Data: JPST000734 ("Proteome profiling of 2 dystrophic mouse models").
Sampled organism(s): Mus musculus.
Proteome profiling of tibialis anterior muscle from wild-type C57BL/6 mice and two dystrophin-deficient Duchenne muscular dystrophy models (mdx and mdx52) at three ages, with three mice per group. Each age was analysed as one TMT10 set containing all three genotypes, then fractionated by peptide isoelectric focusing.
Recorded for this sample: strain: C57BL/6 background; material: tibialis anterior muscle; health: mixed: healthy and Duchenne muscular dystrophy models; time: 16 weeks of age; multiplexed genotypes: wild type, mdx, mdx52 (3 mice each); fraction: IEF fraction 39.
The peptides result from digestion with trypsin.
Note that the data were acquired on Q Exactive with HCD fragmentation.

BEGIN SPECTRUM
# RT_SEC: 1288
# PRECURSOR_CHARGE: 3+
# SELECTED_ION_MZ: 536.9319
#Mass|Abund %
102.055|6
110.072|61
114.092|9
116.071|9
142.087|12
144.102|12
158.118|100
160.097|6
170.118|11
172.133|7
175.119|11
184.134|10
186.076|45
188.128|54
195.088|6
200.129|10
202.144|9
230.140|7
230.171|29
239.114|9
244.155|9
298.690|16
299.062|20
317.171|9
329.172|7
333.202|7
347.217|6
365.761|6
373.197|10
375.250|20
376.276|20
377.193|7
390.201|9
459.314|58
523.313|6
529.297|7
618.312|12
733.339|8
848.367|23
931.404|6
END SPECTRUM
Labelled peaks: 110.07 -> imm. H, 230.17 -> whole tag, 376.28 -> y1, 390.20 -> b1, 459.31 -> y2-CH4SO, 523.31 -> y2, 618.31 -> b3, 733.34 -> b4, 848.37 -> b5, 931.40 -> b6-H2O
Top candidate: [TMT6plex]-C[Carbamidomethyl]LDDDTHM[Oxidation]K[TMT6plex] (99%)
Elemental formula: C60[13C]8H111N15[15N]2O23S2; Precursor error: +3.1 ppm; Explained intensity: 34%; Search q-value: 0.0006; Protein match: Rho GTPase-activating protein 18 (Arhgap18, Q8K0Q5); Position in protein: 637-645; Organism: Mus musculus